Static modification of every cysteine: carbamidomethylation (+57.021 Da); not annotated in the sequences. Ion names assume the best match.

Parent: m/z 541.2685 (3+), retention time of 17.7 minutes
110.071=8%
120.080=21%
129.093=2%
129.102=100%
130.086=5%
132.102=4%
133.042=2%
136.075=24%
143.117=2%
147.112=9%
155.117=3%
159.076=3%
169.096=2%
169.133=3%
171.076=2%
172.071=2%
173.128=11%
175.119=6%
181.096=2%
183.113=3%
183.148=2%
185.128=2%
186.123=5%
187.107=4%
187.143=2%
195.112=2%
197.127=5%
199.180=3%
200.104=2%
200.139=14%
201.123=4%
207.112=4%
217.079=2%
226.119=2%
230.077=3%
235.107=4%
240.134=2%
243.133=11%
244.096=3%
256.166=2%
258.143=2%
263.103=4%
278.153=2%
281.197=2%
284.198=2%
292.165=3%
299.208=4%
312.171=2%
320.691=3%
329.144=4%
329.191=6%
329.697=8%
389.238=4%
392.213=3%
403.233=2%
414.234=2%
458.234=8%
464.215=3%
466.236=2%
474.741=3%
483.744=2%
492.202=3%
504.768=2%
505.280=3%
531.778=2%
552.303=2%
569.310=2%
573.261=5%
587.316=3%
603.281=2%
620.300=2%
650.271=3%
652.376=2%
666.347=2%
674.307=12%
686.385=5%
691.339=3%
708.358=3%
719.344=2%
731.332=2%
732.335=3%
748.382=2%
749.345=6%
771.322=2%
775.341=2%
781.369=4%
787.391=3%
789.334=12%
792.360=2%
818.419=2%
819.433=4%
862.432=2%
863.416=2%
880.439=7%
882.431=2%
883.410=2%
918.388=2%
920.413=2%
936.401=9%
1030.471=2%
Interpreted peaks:
175.119: y1
329.191: y3
458.234: y4
573.261: y5
674.307: y6
789.334: y7
936.401: y8
186.123: b2
587.316: b6
686.385: b7
474.741: b9^2
329.144: y6-17^2
771.322: y7-18
918.388: y8-18
169.096: b2-17
120.080: F immonium
Peptide call: GKKGDTVFDTDEGPR
Match confidence: high
Chemical formula: C68H108N20O26 | Monoisotopic mass: 1620.7744 Da | Mass error: +5.7 ppm | Share of listed intensity explained: 21% | Observed mass: 1620.784 Da | Residues whose order the peaks leave open: G1-K2, K3-T6, G13-P14

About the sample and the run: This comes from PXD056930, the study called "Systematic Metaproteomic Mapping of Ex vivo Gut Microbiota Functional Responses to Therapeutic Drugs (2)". Ex vivo fecal microbiota cultured with drugs; proteins trypsin-digested; label-free nanoLC-MS/MS on C18 tip column, 1 h gradient, Orbitrap Exploris 480, DDA top-15 HCD. Proteins were proteolysed with trypsin. Instrument: Orbitrap Exploris 480 (fragmentation by HCD).